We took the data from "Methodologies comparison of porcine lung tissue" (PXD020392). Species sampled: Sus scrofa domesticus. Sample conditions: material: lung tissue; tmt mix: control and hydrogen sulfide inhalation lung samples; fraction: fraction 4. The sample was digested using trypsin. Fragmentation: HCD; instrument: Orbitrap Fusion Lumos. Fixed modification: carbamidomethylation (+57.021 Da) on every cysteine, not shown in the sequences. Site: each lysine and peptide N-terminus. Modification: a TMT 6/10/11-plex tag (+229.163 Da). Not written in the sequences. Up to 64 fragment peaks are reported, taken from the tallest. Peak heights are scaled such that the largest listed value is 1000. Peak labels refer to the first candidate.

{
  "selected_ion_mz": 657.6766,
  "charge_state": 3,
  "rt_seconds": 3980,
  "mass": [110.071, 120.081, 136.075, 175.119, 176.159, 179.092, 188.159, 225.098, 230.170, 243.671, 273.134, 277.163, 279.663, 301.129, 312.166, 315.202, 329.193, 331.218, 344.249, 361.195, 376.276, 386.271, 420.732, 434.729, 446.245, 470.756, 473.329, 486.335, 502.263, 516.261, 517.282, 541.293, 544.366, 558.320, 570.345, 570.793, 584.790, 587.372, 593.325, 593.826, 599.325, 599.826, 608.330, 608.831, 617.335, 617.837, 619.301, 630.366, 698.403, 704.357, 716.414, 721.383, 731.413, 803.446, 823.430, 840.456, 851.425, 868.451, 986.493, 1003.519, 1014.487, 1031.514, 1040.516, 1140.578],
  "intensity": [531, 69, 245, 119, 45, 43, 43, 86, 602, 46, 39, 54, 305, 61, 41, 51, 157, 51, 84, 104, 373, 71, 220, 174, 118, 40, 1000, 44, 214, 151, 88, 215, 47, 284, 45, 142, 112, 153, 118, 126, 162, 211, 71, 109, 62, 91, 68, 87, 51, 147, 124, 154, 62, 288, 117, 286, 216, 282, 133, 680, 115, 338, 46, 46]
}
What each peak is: 376.28: y1 +K | 473.33: y2 +P | 587.37: y3 +N | 716.41: y4 +E | 803.45: y5 +S | 470.76: y6 2+ +H | 386.27: b1 +R | 558.32: b3 +GD | 279.66: b3 2+ | 721.38: b4 +Y | 361.20: b4 2+ | 868.45: b5 +F | 434.73: b5 2+ | 1031.51: b6 +Y | 516.26: b6 2+ | 584.79: b7 2+ +H | 570.35: y3-NH3 | 698.40: y4-H2O | 541.29: b3-NH3 | 704.36: b4-NH3 | 851.43: b5-NH3 | 1014.49: b6-NH3 | 619.30: b8-H2O 2+ | 840.46: a5 | 1003.52: a6 | 225.10: int(HS) | 273.13: int(YH-CO) | 301.13: int(YH) | 110.07: Imm-H | 120.08: Imm-F | 136.08: Imm-Y | 230.17: whole tag
Top candidate: RGDYFYHSENPK, probability 99%
Mods: only the fixed ones; Calculated mass: 1970.0052 Da; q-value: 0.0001; Measured neutral mass: 1970.008 Da; Order taken from the database: G2-D3